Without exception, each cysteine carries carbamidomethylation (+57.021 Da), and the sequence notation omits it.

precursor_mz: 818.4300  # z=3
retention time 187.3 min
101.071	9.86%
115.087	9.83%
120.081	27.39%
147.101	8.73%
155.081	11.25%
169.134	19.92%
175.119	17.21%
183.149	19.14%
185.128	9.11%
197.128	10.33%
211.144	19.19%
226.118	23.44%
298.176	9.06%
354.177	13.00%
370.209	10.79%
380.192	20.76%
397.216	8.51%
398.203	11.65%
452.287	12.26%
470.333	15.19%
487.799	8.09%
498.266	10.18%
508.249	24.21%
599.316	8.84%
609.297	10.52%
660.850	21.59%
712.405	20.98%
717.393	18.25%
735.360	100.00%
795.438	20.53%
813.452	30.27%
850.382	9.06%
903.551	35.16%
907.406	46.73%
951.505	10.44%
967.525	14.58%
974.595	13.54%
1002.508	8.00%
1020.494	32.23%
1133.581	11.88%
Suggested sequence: IPSPIGFTPGPQQLLGDPFQGMR
Estimated confidence: 98%
Theoretical neutral mass: 2452.2573 Da; Error: +4.4 ppm; Explained intensity: 67%; Bond coverage: 11 of 22; Taxon: Homo sapiens; Neutral mass: 2452.268 Da; Order taken from the database: I1-P2, P4-F7, P9-G10, P11-Q13, P18-M22
Peaks accounted for:
  175.12 y1 +R
  735.36 y6
  850.38 y7 +D
  907.41 y8 +G
  1020.49 y9 +L
  1133.58 y10 +L
  211.14 b2 +IP
  298.18 b3 +S
  712.41 b7
  813.45 b8 +T
  967.53 b10 +PG
  795.44 b8-H2O
  183.15 a2
  155.08 internal PG
  226.12 internal PQ
  354.18 internal PQQ
  370.21 internal QQL
  380.19 internal PGPQ
  508.25 internal PGPQQ
  599.32 internal PSPIGF
  101.07 Imm-Q
  120.08 Imm-F

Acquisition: Sample species: Homo sapiens. Experimental condition: material: prostate tissue, formalin-fixed paraffin-embedded; method: Super-SILAC spike-in standard, SAX fractionation, Q Exactive; extract: whole cell protein extract, FASP digest. The protein sample was treated with trypsin for digestion. Fragmentation was carried out by HCD.